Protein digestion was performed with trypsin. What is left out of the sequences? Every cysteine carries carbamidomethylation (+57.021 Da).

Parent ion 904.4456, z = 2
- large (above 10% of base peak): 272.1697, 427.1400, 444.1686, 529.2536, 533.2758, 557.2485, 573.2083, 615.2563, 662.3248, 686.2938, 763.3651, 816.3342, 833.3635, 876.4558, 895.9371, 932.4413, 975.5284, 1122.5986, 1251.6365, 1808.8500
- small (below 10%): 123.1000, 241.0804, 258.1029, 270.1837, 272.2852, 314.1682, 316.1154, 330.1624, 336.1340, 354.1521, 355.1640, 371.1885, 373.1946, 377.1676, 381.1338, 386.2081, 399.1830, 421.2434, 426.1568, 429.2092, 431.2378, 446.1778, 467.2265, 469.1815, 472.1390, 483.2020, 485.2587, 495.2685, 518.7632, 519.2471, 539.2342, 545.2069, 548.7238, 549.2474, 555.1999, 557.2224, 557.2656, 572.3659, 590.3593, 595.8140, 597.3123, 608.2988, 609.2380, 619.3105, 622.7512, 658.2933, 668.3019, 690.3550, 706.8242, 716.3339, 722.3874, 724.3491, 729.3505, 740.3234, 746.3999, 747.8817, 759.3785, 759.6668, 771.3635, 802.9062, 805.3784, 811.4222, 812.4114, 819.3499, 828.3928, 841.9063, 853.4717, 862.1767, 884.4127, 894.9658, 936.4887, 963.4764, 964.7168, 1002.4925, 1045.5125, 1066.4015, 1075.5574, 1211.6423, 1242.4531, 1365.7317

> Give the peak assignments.
272.1697 -> y2 +PR; 386.2081 -> y3 +N; 533.2758 -> y4 +F; 662.3248 -> y5 +E; 763.3651 -> y6 +T; 876.4558 -> y7 +I; 975.5284 -> y8 +V; 1122.5986 -> y9 +F; 1251.6365 -> y10 +E; 811.4222 -> y13^2 +QEI; 444.1686 -> b4; 557.2485 -> b5 +I; 686.2938 -> b6 +E; 833.3635 -> b7 +F; 932.4413 -> b8 +V; 1045.5125 -> b9 +I; 802.9062 -> y13-17^2; 426.1568 -> b4-18; 427.1400 -> b4-17; 539.2342 -> b5-18; 668.3019 -> b6-18; 816.3342 -> b7-17; 895.9371 -> precursor-17^2; 371.1885 -> int(QEI)

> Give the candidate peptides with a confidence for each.
ADQEIEFVITEFNPR
Match confidence: very strong, 99%

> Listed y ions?
y2, y3, y4, y5, y6, y7, y8, y9, y10 and y13.

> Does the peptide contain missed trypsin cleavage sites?
None present.

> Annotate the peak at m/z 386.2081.
That's y3 at m/z 386.2081, in other words the last 3 residues (NPR), charge 1+.

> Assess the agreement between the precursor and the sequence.
The calculated m/z is 904.4467, so the error is -1.2 ppm.